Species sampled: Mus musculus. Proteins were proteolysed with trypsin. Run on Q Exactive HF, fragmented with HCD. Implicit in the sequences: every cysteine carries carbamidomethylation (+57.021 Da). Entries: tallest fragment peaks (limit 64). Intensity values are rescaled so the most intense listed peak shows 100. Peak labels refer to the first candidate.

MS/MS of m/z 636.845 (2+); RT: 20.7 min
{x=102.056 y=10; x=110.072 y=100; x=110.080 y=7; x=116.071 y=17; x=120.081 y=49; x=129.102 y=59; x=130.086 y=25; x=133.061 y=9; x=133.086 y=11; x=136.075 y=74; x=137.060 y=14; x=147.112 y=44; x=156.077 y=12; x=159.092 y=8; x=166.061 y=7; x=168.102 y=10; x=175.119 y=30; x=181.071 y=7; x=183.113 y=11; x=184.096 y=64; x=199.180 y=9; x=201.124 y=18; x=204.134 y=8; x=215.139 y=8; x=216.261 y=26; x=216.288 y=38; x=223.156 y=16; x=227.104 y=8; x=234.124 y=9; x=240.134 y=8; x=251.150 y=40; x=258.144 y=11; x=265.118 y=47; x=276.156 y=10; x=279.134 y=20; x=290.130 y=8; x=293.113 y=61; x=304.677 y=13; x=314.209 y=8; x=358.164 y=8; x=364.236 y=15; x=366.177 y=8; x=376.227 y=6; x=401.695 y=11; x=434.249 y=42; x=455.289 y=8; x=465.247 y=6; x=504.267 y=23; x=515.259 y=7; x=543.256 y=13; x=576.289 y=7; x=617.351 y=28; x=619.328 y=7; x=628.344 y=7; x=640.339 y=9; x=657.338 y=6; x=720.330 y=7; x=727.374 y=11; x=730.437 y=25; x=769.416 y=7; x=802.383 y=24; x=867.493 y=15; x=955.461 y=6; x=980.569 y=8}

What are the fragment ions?
147.112 (y1 +K); 276.156 (y2 +E); 504.267 (y3 +K(+100.02)); 617.351 (y4 +I); 730.437 (y5 +L); 867.493 (y6 +H); 434.249 (y6++); 980.569 (y7 +I); 293.113 (b2 +YE); 543.256 (b4 +IH); 769.416 (b6 +LI); 129.102 (y1-H2O); 130.086 (y1-NH3); 258.144 (y2-H2O); 265.118 (a2); 515.259 (a4); 628.344 (p-NH3++); 223.156 (internal IH-CO); 251.150 (internal IH); 358.164 (internal K(+100.02)E); 364.236 (internal IHL); 455.289 (internal LIK(+100.02)); 102.056 (E immonium); 110.072 (H immonium); 136.075 (Y immonium)

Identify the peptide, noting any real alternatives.
  YEIHLIK(+100.02)EK: very high

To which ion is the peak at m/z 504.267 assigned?
Peak m/z 504.267 -> y3: the last 3 residues (KEK), charge 1+.

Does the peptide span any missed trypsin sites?
It has none.